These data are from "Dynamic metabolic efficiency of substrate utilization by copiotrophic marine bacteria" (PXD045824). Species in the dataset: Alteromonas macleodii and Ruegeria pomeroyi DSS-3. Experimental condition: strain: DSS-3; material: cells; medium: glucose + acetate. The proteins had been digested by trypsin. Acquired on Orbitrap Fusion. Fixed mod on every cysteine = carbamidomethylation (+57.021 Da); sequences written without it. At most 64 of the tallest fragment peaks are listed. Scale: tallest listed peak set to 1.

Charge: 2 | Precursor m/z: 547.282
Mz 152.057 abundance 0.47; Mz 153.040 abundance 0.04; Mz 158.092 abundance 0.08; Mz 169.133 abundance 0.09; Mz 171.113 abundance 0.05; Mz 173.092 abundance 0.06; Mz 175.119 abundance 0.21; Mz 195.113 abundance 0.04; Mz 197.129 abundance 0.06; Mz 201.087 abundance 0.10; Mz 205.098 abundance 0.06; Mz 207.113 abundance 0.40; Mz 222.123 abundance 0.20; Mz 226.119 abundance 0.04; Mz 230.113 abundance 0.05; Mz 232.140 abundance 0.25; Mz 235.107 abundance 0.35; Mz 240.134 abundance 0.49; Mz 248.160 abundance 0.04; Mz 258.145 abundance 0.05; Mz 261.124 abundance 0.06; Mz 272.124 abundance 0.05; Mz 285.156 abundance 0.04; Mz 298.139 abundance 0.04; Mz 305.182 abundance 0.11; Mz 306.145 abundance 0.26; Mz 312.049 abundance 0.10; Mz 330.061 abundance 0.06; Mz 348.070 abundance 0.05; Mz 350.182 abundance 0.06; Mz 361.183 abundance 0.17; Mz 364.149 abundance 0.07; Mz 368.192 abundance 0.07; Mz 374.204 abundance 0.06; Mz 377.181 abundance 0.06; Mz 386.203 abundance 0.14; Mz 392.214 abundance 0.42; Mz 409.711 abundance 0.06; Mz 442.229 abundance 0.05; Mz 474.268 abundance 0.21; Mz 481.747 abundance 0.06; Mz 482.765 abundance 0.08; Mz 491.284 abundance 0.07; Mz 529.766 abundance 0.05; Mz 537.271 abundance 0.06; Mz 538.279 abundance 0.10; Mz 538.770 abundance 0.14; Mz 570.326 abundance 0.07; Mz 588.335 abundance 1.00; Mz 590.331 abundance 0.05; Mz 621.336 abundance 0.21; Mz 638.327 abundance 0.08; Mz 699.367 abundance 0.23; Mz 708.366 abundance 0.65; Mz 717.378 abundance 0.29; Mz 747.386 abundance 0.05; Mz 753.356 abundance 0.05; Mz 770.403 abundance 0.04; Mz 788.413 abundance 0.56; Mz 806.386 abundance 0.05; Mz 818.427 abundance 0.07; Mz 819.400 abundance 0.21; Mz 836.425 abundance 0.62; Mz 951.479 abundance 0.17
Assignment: AAYAEPVSGTK [0.99]
Modifications: none; Formula: C48H76N12O17; Bond coverage: 8 of 10; From protein: TraD/TraG TraM recognition site domain-containing protein (SPO1230, Q5LU28); Position in protein: 652-662; Neutral mass: 1092.549 Da; Order taken from the database: T10-K11
Assignments: 248.160 is y2 | 298.139 is internal-AEP | 305.182 is y3 | 306.145 is b3 | 364.149 is internal-YAE | 374.204 is y4-H2O | 377.181 is b4 | 392.214 is y4 | 442.229 is internal-PVSGT | 491.284 is y5 | 538.279 is prec-H2O++ | 538.770 is prec-NH3++ | 570.326 is y6-H2O | 588.335 is y6 | 699.367 is y7-H2O | 717.378 is y7 | 770.403 is y8-H2O | 788.413 is y8 | 951.479 is y9
Likely interfering peptide: EKQSFIEGR, charge 2, m/z 547.29; its peaks: 175.119 is y1 | 232.140 is y2 | 258.145 is b2 | 361.183 is y3 | 386.203 is b3 | 474.268 is y4 | 621.336 is y5 | 708.366 is y6 | 836.425 is y7